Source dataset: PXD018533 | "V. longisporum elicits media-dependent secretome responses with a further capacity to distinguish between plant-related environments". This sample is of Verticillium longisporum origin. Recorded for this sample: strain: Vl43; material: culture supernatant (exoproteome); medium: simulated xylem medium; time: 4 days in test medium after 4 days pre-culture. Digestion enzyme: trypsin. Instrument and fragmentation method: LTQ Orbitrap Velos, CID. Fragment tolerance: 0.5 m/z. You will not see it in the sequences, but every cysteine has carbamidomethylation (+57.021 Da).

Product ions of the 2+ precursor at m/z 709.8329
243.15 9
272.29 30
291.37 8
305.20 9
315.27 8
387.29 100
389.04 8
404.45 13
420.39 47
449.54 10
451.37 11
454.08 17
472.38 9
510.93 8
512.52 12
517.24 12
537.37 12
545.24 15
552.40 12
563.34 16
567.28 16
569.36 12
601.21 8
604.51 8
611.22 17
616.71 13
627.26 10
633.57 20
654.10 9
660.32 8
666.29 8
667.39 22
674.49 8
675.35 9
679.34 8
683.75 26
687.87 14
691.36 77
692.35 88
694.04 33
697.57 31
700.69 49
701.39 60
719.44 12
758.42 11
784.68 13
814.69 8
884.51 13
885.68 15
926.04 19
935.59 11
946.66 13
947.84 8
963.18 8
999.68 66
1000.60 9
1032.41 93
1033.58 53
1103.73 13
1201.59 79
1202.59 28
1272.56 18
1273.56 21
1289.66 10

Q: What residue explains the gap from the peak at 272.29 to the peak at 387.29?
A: The spacing of 115.00 matches aspartate (D), whose residue mass is 115.03.

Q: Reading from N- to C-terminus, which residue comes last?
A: K, lysine.

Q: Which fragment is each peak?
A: 420.39 [y4+], 935.59 [y9+], 1032.41 [y10+], 272.29 [b2+], 387.29 [b3+], 884.51 [b8+], 999.68 [b9+], 1201.59 [b11+], 1272.56 [b12+], 315.27 [y3-H2O+], 517.24 [y5-H2O+ or y10++], 700.69 [p-H2O++], 1000.60 [b9+ 13C], 1033.58 [y10+ 13C], 1202.59 [b11+ 13C]

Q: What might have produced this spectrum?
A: RDDPMAVVDSDAK, secure

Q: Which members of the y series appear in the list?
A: y4, y9 and y10.

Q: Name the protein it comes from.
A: Patulin synthase like protein (HYQ45_008904, A0A8I2ZLD1), residues 599 to 611 (shared; other genes: 2).